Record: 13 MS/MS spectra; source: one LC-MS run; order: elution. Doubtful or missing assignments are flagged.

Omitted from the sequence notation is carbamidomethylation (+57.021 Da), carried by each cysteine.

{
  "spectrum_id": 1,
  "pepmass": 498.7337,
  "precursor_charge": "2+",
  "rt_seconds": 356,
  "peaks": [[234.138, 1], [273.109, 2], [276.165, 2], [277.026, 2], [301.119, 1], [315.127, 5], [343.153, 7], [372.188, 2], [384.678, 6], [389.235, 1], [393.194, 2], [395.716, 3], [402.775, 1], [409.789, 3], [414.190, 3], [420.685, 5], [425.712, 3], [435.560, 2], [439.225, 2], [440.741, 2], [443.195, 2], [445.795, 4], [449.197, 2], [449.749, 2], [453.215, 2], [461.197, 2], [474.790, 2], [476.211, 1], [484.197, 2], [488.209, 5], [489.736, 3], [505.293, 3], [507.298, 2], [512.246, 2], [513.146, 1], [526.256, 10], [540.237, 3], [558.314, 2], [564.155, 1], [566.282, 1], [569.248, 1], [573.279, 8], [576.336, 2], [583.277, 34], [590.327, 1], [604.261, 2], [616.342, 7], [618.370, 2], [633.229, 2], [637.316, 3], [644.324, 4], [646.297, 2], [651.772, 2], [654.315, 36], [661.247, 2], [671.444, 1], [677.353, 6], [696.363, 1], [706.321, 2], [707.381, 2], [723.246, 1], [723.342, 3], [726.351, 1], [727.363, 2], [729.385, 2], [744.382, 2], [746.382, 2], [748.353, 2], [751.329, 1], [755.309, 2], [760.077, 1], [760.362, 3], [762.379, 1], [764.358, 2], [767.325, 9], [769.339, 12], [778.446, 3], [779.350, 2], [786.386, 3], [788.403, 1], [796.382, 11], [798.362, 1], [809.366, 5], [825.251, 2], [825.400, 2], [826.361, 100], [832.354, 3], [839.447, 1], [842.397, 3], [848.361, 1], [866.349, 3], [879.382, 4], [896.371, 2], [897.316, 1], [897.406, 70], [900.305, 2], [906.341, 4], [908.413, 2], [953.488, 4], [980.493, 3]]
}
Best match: VAGDAGSYTR
Confidence: confident, 99%
Molecular formula: C41H65N13O16
Bonds covered: 8 of 9
Annotated peaks:
ion	m/z
y2	276.17
y3	439.23
y4	526.26
y5	583.28
y6	654.32
y7	769.34
y8	826.36
y9++	449.20
b5	414.19
y7-H2O	751.33
y9-H2O	879.38
b7-H2O	540.24
AGDA internal	315.13

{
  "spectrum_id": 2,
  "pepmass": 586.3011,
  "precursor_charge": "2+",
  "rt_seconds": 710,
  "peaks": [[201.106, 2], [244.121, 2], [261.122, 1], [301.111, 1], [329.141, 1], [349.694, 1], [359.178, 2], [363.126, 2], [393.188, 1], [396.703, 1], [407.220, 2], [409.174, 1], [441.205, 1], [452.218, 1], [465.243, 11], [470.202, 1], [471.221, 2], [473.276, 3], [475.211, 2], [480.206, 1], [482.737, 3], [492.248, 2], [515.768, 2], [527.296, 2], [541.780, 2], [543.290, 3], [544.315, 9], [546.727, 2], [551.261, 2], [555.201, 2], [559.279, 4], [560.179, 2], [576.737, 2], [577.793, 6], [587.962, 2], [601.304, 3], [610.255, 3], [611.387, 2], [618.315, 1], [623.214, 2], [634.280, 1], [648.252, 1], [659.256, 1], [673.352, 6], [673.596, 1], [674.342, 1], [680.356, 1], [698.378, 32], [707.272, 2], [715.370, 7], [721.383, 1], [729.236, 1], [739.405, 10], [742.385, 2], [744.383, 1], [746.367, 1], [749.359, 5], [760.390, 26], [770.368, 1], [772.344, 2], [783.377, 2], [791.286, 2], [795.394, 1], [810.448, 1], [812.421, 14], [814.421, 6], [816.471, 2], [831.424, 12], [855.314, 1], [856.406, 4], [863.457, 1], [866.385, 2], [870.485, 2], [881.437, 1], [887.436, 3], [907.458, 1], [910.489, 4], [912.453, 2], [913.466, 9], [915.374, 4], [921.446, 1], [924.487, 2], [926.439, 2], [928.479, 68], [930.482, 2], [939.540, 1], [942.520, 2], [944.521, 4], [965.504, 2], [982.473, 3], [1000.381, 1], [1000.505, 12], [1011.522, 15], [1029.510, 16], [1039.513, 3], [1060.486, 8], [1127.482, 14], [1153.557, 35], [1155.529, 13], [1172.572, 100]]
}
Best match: AATPASEAALNR
Confidence: confident, 99%
Molecular formula: C48H82N16O18
Bonds covered: 8 of 11
Annotated peaks:
ion	m/z
y4	473.28
y5	544.32
y6	673.35
y7	760.39
y8	831.42
y9	928.48
y10	1029.51
b9	770.37
y5-NH3	527.30
y7-H2O	742.39
y8-H2O++	407.22
y10-H2O	1011.52
y11-H2O++	541.78
prec-NH3++	577.79

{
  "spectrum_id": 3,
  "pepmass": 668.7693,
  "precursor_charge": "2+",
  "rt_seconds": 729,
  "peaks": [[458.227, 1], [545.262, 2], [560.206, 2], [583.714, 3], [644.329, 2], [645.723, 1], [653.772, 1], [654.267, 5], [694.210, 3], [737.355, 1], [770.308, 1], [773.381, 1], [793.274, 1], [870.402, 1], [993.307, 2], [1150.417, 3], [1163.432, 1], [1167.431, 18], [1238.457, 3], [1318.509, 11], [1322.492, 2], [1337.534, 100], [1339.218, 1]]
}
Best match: VAPEDQVSPADR with an iron(III) ion in place of three protons (+52.911 Da) (unlocalised)
Confidence: tentative, 40%
Annotated peaks:
ion	m/z
y4	458.23
y5	545.26
y6	644.33
y10++	583.71
y8-NH3	870.40

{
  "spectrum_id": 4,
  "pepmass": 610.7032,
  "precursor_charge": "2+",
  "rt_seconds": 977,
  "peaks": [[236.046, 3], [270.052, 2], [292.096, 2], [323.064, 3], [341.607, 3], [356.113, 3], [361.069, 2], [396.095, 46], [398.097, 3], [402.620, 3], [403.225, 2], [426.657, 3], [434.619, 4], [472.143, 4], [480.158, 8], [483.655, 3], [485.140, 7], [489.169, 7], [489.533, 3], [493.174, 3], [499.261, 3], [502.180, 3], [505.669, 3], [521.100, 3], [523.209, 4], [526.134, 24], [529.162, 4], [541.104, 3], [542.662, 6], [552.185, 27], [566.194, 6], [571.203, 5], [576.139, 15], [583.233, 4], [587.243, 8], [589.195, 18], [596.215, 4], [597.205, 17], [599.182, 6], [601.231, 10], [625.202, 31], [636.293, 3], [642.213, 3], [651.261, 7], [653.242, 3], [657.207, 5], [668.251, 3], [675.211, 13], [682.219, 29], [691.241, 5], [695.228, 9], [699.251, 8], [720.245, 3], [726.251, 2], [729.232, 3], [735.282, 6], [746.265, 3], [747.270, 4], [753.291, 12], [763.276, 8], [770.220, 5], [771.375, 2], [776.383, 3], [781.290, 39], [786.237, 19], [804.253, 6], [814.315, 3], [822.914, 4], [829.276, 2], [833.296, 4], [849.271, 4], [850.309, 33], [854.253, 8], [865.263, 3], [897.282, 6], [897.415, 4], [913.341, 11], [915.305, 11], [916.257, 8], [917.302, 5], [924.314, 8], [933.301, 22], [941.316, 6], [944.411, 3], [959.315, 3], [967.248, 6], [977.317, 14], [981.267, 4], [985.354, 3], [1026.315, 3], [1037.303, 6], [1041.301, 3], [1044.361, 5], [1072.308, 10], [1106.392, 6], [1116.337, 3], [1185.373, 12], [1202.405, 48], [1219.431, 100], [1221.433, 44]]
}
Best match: NEEEVTVCCG with an aluminium ion in place of three protons (+23.958 Da); the site is not settled
Confidence: tentative, 40%
Annotated peaks:
ion	m/z
y3	396.10
y5	596.22
y8	977.32
y9	1106.39
b4	526.13
b5	625.20
b6	726.25
b8	985.35
y8-H2O	959.32
a5	597.21

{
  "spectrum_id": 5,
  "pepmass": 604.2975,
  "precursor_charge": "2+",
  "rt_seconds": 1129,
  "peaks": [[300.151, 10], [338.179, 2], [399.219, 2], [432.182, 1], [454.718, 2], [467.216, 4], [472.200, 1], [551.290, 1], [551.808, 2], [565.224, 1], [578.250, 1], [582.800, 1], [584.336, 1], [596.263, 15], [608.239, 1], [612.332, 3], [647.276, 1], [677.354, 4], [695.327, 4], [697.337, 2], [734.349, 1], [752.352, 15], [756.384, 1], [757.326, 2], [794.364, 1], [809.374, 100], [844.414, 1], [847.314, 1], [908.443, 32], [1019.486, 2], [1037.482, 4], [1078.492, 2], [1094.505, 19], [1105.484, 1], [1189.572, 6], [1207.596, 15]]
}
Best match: LGEVGGVEEYR
Confidence: confident, 99%
Molecular formula: C52H82N14O19
Bonds covered: 9 of 10
Annotated peaks:
ion	m/z
y2	338.18
y3	467.22
y4	596.26
y5	695.33
y6	752.35
y7	809.37
y8	908.44
y8++	454.72
y9	1037.48
y10	1094.51
b3	300.15
b4	399.22
b7	612.33
y4-H2O	578.25
y6-H2O	734.35
y9-H2O	1019.49
a7	584.34

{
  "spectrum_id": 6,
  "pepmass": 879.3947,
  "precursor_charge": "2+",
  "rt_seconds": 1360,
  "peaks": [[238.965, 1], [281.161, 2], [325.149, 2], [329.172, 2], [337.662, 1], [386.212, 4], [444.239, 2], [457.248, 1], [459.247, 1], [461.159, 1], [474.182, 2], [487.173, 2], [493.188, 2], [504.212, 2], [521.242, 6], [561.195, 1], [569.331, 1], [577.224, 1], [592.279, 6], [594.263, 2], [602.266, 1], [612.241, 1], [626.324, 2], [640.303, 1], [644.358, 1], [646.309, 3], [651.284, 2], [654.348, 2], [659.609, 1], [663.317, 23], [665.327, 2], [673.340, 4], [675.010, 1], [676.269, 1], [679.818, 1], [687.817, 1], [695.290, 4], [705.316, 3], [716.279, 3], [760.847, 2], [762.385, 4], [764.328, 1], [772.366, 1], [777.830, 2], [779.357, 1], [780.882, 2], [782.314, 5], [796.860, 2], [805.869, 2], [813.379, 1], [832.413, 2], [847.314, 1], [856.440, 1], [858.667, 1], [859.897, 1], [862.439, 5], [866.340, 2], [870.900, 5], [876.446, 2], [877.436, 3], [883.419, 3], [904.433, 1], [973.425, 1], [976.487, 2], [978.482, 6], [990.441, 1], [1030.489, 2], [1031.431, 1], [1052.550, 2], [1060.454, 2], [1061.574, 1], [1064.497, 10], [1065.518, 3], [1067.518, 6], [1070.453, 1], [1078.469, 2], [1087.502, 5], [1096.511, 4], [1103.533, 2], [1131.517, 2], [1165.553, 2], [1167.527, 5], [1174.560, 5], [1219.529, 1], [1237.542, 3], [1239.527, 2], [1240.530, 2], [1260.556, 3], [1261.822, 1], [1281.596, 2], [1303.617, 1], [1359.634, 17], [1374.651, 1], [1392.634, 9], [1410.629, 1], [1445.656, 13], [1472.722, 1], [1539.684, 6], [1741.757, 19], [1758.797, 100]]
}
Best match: MAFENTSTNVAASQMR
Confidence: confident, 99%
Molecular formula: C71H116N22O26S2
Bonds covered: 8 of 15
Annotated peaks:
ion	m/z
y4	521.24
y5	592.28
y6	663.32
y7	762.39
y8	876.45
y10	1064.50
y11	1165.55
y12++	640.30
b12	1237.54
y4-NH3	504.21
b6-H2O	676.27
b12-H2O	1219.53

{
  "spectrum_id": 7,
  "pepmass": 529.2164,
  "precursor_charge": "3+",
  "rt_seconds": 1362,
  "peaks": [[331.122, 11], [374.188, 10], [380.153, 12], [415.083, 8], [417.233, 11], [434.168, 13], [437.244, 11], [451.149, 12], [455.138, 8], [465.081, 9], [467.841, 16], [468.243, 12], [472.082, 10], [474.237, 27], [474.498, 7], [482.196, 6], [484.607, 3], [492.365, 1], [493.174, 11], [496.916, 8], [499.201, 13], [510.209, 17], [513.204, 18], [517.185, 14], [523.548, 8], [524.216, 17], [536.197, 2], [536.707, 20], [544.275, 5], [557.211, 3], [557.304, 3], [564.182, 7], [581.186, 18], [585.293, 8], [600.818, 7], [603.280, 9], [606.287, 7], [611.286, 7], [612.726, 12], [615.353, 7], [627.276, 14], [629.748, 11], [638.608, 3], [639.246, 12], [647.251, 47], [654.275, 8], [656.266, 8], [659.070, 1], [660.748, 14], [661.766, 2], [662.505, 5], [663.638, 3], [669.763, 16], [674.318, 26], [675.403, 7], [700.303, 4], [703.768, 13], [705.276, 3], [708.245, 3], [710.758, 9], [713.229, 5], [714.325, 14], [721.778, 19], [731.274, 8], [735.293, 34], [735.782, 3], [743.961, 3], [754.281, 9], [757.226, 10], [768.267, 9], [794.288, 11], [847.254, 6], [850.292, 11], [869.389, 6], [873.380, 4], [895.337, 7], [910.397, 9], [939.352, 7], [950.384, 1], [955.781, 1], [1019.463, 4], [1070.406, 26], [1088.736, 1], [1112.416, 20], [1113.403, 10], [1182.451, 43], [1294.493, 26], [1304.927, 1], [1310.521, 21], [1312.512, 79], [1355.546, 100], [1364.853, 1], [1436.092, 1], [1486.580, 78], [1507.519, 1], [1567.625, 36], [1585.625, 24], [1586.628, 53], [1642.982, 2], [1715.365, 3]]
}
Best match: VMEIAVDTAEGNQR + an iron(III) ion in place of three protons (+52.911 Da) (site open)
Confidence: fairly confident, 90%
Annotated peaks:
ion	m/z
y4	474.24
y5	603.28
y6	674.32
y10	1113.40
y10++	557.21
y12	1355.55
y13	1486.58
b5	544.28
b10	1112.42
y12-NH3++	669.76
y13-NH3++	735.29
prec-NH3+++	523.55

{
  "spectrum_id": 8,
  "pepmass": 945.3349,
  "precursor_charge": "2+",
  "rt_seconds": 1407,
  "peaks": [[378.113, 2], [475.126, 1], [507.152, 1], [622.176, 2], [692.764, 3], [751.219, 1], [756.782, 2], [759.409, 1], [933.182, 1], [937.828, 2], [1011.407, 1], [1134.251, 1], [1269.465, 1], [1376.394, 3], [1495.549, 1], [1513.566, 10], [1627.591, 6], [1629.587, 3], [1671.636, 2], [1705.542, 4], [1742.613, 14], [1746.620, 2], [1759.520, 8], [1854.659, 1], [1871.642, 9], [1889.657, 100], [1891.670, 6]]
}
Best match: IAQTTLEAEEEDEDDE plus an iron(III) ion in place of three protons (+52.911 Da), site not determined
Confidence: tentative, 40%
Annotated peaks:
ion	m/z
y3	378.11
y4	507.15
y5	622.18
y6	751.22
y14	1705.54
b14	1627.59
b15	1742.61
y15-NH3	1759.52
b13-NH3	1495.55
prec	1889.66
DEDD internal	475.13

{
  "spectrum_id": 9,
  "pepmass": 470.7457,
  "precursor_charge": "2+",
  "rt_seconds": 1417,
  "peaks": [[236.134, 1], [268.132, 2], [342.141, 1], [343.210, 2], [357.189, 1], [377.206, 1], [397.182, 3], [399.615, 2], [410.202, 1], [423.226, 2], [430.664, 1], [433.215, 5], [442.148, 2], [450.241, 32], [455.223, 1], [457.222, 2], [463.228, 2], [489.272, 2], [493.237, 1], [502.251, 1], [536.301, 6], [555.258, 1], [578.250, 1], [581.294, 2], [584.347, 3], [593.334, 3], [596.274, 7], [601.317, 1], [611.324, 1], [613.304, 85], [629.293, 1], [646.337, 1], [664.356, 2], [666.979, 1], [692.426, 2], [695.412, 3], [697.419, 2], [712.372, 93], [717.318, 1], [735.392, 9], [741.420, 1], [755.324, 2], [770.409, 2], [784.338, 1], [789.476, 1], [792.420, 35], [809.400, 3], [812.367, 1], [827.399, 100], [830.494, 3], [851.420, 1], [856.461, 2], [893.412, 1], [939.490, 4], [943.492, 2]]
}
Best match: FGAQIFEK as its M+1 isotope
Confidence: leaning, 75%
Annotated peaks:
ion	m/z
y3	423.23
y4	536.30
y6	735.39
y7	792.42
b6	664.36
b6-H2O	646.34
prec	939.49

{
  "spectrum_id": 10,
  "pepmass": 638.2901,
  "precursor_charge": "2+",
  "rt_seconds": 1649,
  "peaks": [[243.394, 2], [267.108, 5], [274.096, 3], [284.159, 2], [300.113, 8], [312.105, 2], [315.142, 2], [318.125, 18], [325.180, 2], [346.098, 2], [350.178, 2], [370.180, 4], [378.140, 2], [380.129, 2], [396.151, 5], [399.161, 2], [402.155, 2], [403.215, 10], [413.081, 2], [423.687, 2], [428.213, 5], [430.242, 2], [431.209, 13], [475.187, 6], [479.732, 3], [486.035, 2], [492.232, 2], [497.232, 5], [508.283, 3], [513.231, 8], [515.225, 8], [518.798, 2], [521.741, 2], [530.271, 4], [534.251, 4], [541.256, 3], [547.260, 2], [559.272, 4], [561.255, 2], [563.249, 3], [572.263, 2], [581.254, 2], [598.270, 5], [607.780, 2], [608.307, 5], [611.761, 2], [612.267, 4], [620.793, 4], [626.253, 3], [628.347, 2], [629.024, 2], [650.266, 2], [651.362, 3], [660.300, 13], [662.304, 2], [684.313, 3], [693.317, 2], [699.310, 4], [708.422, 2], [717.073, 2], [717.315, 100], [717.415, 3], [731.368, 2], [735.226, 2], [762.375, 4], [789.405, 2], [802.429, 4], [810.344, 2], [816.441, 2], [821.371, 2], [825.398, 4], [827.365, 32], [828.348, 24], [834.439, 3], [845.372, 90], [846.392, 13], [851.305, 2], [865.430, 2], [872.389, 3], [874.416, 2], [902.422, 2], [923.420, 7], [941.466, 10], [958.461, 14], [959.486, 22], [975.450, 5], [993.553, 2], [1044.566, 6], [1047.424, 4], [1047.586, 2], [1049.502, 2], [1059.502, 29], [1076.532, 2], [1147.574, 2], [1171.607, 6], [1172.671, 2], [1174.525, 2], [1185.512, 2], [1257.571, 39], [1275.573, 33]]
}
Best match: TDTLQGFVEEH
Confidence: confident, 99%
Molecular formula: C55H82N14O21
Bonds covered: 7 of 10
Annotated peaks:
ion	m/z
y4	513.23
y5	660.30
y6	717.32
y7	845.37
y8	958.46
y8++	479.73
y9	1059.50
y10	1174.53
b3	318.13
b4	431.21
b5	559.27
y2-H2O	267.11
y3-H2O	396.15
y6-H2O	699.31
y7-H2O	827.37
y7-NH3	828.35
y9-NH3++	521.74
b3-H2O	300.11
b5-H2O	541.26
b6-H2O	598.27
a4	403.22
prec	1275.57

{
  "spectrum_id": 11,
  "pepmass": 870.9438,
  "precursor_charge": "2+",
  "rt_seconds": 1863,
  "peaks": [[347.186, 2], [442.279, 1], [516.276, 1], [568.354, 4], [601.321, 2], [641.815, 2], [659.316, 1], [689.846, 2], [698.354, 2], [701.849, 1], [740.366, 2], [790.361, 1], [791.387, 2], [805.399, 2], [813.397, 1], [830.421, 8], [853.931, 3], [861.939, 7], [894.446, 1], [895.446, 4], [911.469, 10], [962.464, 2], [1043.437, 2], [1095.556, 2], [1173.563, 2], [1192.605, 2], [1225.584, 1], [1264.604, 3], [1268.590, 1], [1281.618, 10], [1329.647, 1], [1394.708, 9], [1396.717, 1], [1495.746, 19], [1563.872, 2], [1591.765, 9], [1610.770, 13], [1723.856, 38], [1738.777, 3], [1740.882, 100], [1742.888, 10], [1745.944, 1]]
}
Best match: QVLARPDMPSGEITNL
Confidence: confident, 99%
Molecular formula: C74H125N21O25S
Bonds covered: 8 of 15
Annotated peaks:
ion	m/z
y3	347.19
y8	830.42
y12	1329.65
b5	568.35
b8	911.47
b10	1095.56
b12	1281.62
b13	1394.71
b14	1495.75
b15++	805.40
y8-NH3	813.40
b8-NH3	894.45
b12-NH3	1264.60
b15-H2O	1591.77
prec-H2O++	861.94
prec	1740.88

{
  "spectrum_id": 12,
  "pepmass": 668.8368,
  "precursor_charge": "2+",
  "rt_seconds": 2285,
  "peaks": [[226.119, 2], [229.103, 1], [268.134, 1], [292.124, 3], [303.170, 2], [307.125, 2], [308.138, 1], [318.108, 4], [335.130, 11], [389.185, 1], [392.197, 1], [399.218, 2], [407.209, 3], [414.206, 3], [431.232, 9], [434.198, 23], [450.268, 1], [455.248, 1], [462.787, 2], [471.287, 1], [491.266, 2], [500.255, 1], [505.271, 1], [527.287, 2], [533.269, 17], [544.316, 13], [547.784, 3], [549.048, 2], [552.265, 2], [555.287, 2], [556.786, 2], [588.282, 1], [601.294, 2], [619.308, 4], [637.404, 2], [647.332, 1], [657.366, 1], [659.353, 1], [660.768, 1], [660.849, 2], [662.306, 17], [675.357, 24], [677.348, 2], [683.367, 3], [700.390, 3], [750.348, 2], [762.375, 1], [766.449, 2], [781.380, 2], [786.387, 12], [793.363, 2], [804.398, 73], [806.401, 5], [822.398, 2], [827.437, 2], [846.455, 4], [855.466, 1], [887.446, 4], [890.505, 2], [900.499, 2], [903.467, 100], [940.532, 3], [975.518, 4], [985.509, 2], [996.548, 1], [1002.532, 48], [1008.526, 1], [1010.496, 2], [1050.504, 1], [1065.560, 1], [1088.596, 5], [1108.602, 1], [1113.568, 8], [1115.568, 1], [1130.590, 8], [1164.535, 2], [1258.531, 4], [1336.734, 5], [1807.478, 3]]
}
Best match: [+43.0058]-YQVVEMLQQR
Confidence: fairly confident, 90%
Molecular formula: C57H93N17O18S
Bonds covered: 8 of 9
Annotated peaks:
ion	m/z
y2	303.17
y3	431.23
y4	544.32
y5	675.36
y6	804.40
y7	903.47
y8	1002.53
y9	1130.59
b2	335.13
b3	434.20
b4	533.27
b5	662.31
y3-NH3	414.21
y4-NH3	527.29
y6-H2O	786.39
y8-NH3	985.51
y9-NH3	1113.57
y9-H2O++	556.79
b2-NH3	318.11
a4	505.27

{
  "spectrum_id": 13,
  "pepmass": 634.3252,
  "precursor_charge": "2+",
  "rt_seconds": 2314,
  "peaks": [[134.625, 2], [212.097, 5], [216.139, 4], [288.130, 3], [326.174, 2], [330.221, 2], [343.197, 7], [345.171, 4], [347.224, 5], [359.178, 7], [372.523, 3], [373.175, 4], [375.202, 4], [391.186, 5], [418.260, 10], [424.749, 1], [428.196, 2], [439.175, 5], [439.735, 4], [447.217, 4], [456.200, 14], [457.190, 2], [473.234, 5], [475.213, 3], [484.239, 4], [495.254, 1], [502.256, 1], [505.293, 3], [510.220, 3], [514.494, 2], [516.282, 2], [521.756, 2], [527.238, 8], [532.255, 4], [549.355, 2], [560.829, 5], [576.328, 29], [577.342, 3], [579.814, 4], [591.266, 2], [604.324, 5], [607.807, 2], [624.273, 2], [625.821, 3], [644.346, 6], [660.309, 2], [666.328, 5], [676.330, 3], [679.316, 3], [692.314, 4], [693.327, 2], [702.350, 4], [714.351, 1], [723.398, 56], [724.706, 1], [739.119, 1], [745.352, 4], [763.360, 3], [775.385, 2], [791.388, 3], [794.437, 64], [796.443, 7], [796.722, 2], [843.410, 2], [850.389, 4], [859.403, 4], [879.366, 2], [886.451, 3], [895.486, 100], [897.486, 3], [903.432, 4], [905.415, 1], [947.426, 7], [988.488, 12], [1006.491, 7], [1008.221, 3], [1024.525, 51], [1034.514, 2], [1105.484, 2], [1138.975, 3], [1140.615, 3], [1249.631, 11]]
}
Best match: [+43.0058]-SLETAFASAISK
Confidence: fairly confident, 85%
Molecular formula: C55H90N14O20
Bonds covered: 9 of 11
Annotated peaks:
ion	m/z
y3	347.22
y4	418.26
y5	505.29
y6	576.33
y7	723.40
y8	794.44
y9	895.49
y10	1024.53
b3	373.18
b6	692.31
b7	763.36
b8	850.39
b10	1034.51
y9-NH3++	439.74
b4-H2O	456.20
b5-H2O	527.24
b7-H2O	745.35
b9-H2O	903.43
a3	345.17
prec-NH3++	625.82
ASAI internal	343.20

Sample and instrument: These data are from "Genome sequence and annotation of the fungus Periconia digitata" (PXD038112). organism=Periconia digitata. Proteomic data were generated to support genome annotation of the fungus Periconia digitata, grown in several liquid media. Mycelium proteins were extracted sequentially with different buffers and analysed by LC-MS/MS. The sample: strain: Y3 (CNCM I-4278); material: mycelium. The sample was digested using trypsin. Data were collected on timsTOF Pro.